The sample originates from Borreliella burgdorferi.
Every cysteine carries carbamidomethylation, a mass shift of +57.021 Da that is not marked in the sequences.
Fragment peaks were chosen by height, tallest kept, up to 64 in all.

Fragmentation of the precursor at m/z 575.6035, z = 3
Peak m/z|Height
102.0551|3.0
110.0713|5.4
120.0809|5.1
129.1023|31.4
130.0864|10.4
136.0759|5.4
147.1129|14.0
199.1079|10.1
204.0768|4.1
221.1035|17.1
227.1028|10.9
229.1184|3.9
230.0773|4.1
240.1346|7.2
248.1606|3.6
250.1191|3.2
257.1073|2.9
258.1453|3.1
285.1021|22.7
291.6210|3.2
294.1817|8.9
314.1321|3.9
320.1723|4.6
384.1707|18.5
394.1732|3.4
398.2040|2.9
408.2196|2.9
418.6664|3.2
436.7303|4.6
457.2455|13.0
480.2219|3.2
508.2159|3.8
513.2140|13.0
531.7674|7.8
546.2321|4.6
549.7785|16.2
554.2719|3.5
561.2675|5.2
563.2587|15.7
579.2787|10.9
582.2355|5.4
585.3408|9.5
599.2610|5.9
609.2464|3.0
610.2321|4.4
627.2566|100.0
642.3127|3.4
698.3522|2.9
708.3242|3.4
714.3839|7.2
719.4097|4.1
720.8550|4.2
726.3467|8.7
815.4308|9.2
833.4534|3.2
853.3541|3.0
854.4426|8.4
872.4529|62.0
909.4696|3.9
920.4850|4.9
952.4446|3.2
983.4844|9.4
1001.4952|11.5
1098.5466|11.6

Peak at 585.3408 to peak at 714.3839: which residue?
The interval measures 129.0431 and matches glutamate (E), residue mass 129.0426.

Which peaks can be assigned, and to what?
627.26 [b5], 872.45 [y7], 129.10 [y1-H2O], 285.10 [b2], 384.17 [b3], 221.10 [b2-CH4SO], 549.78 [y9 2+], 563.26 [b5-CH4SO], 147.11 [y1], 513.21 [b4], 457.25 [y3], 1098.55 [y9], 1001.50 [y8], 227.10 [PE internal], 130.09 [y1-NH3], 199.11 [PE-CO internal], 585.34 [y4], 983.48 [y8-H2O], 815.43 [y6], 294.18 [y2], 854.44 [y7-H2O], 714.38 [y5], 240.13 [EK-H2O internal], 599.26 [a5], 136.08 [immonium Y], 110.07 [immonium H], 120.08 [immonium F], 436.73 [y7 2+], 320.17 [b3-CH4SO], 610.23 [b5-NH3], 720.86 [y12 2+], 229.12 [VE internal], 314.13 [b5 2+], 554.27 [precursor-CH4SO 3+], 642.31 [PEGTEK internal], 418.67 [b7-NH3 2+], 480.22 [HVEN internal], 258.15 [EK internal], 853.35 [b7], 609.25 [b5-H2O], 102.06 [immonium E], 408.22 [y6 2+], 257.11 [b4 2+]

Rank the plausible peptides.
1) M(ox)HVENPEGTEKYFK (99%)

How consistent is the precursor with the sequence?
The calculated m/z equals 575.6031; accordingly, the error equals +0.6 ppm.

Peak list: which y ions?
y1, y2, y3, y4, y5, y6, y7, y8, y9 and y12.

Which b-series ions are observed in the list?
b2, b3, b4, b5 and b7.

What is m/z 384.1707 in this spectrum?
The peak at m/z 384.1707 is b3: the first 3 residues (MHV), charge 1+.